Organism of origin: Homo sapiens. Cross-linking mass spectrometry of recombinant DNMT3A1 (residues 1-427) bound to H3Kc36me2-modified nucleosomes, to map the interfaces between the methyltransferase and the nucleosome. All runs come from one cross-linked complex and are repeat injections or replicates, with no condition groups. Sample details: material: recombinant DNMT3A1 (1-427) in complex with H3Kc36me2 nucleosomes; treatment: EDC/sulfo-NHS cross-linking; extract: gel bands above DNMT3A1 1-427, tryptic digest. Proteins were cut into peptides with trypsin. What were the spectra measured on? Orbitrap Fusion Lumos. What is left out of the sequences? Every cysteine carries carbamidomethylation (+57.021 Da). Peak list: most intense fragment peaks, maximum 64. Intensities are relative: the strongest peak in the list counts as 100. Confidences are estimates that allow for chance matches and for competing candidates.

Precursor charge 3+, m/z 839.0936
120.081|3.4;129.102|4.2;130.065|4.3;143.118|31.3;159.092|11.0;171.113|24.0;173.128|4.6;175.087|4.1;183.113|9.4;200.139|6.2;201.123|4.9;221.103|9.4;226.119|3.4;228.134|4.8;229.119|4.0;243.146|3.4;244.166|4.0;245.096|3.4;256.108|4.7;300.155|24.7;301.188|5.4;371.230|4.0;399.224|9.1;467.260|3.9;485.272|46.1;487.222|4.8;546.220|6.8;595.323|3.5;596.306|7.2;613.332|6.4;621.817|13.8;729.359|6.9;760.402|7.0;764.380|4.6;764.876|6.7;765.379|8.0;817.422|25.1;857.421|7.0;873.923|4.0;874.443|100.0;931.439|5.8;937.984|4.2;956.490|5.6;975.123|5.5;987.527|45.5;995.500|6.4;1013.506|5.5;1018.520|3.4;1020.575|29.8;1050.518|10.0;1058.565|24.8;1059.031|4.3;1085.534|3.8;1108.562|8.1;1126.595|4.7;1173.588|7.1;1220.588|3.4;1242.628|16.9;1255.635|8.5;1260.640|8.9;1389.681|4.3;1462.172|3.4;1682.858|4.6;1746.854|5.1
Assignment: AVEVQNKPM(ox)IEW(ox)ALGGFQPSGPK
Posterior probability: 85%
Also possible: AVEVQNKP(ox)MIEW(ox)ALGGFQPSGPK 5%
PTMs: oxidation on M9 and oxidation on W12
Theoretical neutral mass: 2514.2577 Da
Share of listed intensity explained: 83%
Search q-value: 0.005
Protein match: DNA (cytosine-5)-methyltransferase 3A (DNMT3A, Q9Y6K1)
Protein positions: 398-420
Precursor neutral mass: 2514.259 Da
Assigned peaks under the best match: immonium F 120.081, y_1-H2O 129.102, a_2 143.118, immonium W 159.092, b_2 171.113, internal VQ-CO 200.139, internal VE-CO 201.123, internal QP 226.119, internal VQ 228.134, internal VE 229.119, internal NK 243.146, y_2 244.166, internal PM(ox) 245.096, b_3 300.155, y_3 301.188, a_4 371.230, b_4 399.224, y_5-H2O 467.260, y_5 485.272, internal PM(ox)IE 487.222, y_6-H2O 595.323, y_6-NH3 596.306, y_6 613.332, y_12-H2O(2+) 621.817, b_12(2+) 729.359, y_7 760.402, b_13(2+) 764.876, b_13(2+) isotope 765.379, y_8 817.422, y_9-NH3 857.421, y_16(2+) 873.923, y_9 874.443, y_17(2+) 937.984, y_10 987.527, b_9-H2O 995.500, b_9 1013.506, y_19-NH3(2+) 1050.518, y_11 1058.565, y_19(2+) 1059.031, y_20(2+) 1108.562, b_10 1126.595, y_12-H2O 1242.628, b_11 1255.635, y_12 1260.640, y_13 1389.681, y_16-CH4SO 1682.858, y_16 1746.854